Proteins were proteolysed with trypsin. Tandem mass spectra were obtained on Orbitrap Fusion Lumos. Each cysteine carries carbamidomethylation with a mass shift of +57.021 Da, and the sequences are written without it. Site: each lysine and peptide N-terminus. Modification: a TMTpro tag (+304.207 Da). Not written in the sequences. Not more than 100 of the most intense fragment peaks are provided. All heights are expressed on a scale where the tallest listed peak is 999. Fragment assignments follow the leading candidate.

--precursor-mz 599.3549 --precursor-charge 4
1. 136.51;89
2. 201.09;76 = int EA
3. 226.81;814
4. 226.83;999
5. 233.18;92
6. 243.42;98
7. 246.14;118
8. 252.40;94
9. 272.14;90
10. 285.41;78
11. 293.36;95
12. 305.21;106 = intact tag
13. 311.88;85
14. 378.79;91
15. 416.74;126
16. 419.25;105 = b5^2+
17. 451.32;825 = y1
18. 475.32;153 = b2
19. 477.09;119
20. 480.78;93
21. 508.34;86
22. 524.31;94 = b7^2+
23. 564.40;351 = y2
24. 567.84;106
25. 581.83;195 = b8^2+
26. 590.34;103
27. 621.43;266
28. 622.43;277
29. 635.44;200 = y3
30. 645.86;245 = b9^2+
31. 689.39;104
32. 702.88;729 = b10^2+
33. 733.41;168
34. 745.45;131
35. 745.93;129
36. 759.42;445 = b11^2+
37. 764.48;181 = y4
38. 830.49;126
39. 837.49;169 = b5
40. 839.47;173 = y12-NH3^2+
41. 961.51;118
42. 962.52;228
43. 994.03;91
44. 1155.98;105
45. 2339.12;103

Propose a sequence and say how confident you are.
GLPQHPIDQNLIEALK
Estimated probability: 99%

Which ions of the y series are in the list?
y1, y2, y3 and y4.